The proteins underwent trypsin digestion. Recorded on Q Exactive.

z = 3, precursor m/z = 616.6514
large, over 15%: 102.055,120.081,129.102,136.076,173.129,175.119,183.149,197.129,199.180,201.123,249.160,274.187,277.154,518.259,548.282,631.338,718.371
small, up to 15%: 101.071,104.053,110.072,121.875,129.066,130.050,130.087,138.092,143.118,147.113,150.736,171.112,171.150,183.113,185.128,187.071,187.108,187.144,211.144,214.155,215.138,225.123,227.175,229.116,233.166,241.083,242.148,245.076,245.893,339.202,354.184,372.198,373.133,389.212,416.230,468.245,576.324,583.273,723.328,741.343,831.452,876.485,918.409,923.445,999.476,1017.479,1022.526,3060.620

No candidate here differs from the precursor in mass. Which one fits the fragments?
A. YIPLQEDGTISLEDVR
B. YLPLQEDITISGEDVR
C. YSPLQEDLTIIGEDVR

Selected: A, YIPLQEDGTISLEDVR.

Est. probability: 0.99
Peak identities:
imm(Q)	101.071
imm(E)	102.055
imm(Y)	136.076
internal IS-28	173.129
y1	175.119
internal IS-18	183.113
internal IP-28	183.149
internal TI-28	187.144
internal TI-18	197.129
internal IS	201.123
internal IP	211.144
internal LQ-28	214.155
internal TI	215.138
internal LQ	242.148
internal ED	245.076
a2	249.160
y2	274.187
b2	277.154
internal PLQ	339.202
internal QED	373.133
y3	389.212
y7(2+)	416.230
internal PLQE	468.245
y4	518.259
internal PLQED	583.273
y5	631.338
y6	718.371
y7	831.452
b9-18	999.476
b9	1017.479